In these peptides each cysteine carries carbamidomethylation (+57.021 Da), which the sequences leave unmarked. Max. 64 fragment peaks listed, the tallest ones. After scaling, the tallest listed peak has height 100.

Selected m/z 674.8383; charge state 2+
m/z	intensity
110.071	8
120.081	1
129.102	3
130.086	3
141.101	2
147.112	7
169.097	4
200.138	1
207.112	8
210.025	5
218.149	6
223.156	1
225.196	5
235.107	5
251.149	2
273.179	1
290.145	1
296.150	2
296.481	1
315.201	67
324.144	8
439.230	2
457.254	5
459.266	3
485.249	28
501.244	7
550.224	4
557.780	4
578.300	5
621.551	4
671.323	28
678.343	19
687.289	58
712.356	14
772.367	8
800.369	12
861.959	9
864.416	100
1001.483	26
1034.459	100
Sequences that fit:
1. SFLHWTFDPAK 0.99
Formula: C66H89N15O16
Monoisotopic mass: 1347.6612 Da
Share of listed intensity explained: 79%
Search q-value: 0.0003
Neutral mass: 1347.662 Da
Order not fixed by the main ion series: S1-F2, F7-D8
Peaks accounted for:
* 110.07 = immonium H
* 120.08 = immonium F
* 129.10 = y1-H2O
* 130.09 = y1-NH3
* 141.10 = internal PA-CO
* 147.11 = y1
* 169.10 = internal PA
* 200.14 = y2-H2O
* 207.11 = a2
* 218.15 = y2
* 223.16 = internal LH-CO
* 235.11 = b2
* 251.15 = internal LH
* 296.15 = internal HW-CO
* 315.20 = y3
* 324.14 = internal HW
* 457.25 = a4
* 485.25 = b4
* 501.24 = y8++
* 550.22 = internal WTFD
* 557.78 = y9++
* 671.32 = b5
* 678.34 = y6
* 772.37 = b6
* 864.42 = y7
* 1001.48 = y8
* 1034.46 = b8

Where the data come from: Protease used: trypsin. Acquisition instrument: Q Exactive.